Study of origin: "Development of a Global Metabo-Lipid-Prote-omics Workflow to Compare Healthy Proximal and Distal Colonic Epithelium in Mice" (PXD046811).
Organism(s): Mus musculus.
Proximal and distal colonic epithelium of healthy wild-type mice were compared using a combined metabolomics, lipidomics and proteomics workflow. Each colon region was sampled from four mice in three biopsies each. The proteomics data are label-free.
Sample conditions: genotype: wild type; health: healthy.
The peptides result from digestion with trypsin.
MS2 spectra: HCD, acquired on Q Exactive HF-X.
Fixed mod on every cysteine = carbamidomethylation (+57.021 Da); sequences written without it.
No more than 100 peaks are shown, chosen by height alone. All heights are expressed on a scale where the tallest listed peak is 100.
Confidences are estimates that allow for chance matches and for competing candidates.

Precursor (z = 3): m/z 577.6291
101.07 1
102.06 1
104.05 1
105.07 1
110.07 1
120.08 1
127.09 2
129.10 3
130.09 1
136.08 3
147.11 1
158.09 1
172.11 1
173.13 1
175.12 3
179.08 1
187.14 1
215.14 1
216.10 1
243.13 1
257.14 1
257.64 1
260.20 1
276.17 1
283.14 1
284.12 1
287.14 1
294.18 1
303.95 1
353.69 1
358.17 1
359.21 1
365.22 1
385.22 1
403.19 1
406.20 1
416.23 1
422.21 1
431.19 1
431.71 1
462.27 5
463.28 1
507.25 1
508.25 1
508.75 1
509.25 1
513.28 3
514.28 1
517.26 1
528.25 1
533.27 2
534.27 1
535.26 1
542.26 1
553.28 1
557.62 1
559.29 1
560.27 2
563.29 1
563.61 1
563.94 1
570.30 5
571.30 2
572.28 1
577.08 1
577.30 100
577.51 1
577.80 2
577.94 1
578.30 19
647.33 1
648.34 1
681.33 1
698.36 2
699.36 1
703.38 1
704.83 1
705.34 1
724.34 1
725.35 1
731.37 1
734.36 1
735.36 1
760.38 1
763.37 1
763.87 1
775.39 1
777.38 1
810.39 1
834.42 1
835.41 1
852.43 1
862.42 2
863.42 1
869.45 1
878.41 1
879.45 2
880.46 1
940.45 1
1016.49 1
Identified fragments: 101.07 imm. Q, 127.09 b2-NH3++, 136.08 imm. Y, 158.09 y1-NH3, 175.12 y1, 257.14 y5++, 257.64 y5++ isotope, 283.14 int(QGP), 359.21 y3, 385.22 b3, 416.23 y4, 431.71 b6++, 508.75 b7-NH3++, 509.25 b7-NH3++ isotope, 513.28 y5, 514.28 y5 isotope, 517.26 b7++, 553.28 b4-H2O, 570.30 y6, 571.30 y6 isotope, 572.28 b8-H2O++, 681.33 y7-NH3, 698.36 y7, 699.36 y7 isotope, 734.36 b5, 735.36 b5 isotope, 834.42 a6, 852.43 y8-NH3, 862.42 b6, 863.42 b6 isotope, 869.45 y8, 1016.49 b7-NH3
Candidate peptides:
1) IRDWYQK(carb)QGPGPSR: 0.90
Formula: C76H115N25O22 | Theoretical neutral mass: 1729.8649 Da | Error: +0.4 ppm | Explained intensity: 18% | Bonds covered: 9 of 13 | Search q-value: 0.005 | Measured neutral mass: 1729.865 Da